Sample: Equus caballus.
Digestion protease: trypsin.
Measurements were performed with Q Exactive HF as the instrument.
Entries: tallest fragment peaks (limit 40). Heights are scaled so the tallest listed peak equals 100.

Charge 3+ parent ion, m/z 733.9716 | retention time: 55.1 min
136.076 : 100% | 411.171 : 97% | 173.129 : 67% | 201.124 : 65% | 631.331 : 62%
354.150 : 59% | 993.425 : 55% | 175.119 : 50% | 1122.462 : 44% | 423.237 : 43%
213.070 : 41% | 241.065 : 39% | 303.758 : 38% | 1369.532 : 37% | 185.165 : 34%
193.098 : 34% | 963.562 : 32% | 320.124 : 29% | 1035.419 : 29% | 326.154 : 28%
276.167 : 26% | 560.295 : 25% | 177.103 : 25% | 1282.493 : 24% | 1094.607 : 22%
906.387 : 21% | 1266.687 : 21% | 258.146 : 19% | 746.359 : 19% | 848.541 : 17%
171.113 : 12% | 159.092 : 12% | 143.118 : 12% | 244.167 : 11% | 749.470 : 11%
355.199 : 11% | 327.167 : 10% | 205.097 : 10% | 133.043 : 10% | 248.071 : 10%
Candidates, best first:
  C[Pyro-carbamidomethyl]PIGYSGLSC[Carbamidomethyl]ESC[Carbamidomethyl]DAHFTR [moderate]
Precursor neutral mass: 2198.893 Da
Ions assigned:
136.076 : 100% (immonium Y) | 411.171 : 97% (b4) | 173.129 : 67% (internal LS-28) | 201.124 : 65% (internal LS) | 631.331 : 62% (y5)
354.150 : 59% (b3) | 993.425 : 55% (y8) | 175.119 : 50% (y1) | 1122.462 : 44% (y9) | 423.237 : 43% (y3)
213.070 : 41% (a2) | 241.065 : 39% (b2) | 303.758 : 38% (?) | 1369.532 : 37% (y11) | 185.165 : 34% (?)
193.098 : 34% (?) | 963.562 : 32% (?) | 320.124 : 29% (?) | 1035.419 : 29% (?) | 326.154 : 28% (a3)
276.167 : 26% (y2) | 560.295 : 25% (y4) | 177.103 : 25% (?) | 1282.493 : 24% (y10) | 1094.607 : 22% (?)
906.387 : 21% (y7) | 1266.687 : 21% (?) | 258.146 : 19% (internal SGL) | 746.359 : 19% (y6) | 848.541 : 17% (?)
171.113 : 12% (internal IG) | 159.092 : 12% (?) | 143.118 : 12% (internal IG-28) | 244.167 : 11% (?) | 749.470 : 11% (?)
355.199 : 11% (?) | 327.167 : 10% (?) | 205.097 : 10% (?) | 133.043 : 10% (immonium C(cam)) | 248.071 : 10% (internal SC[Carbamidomethyl])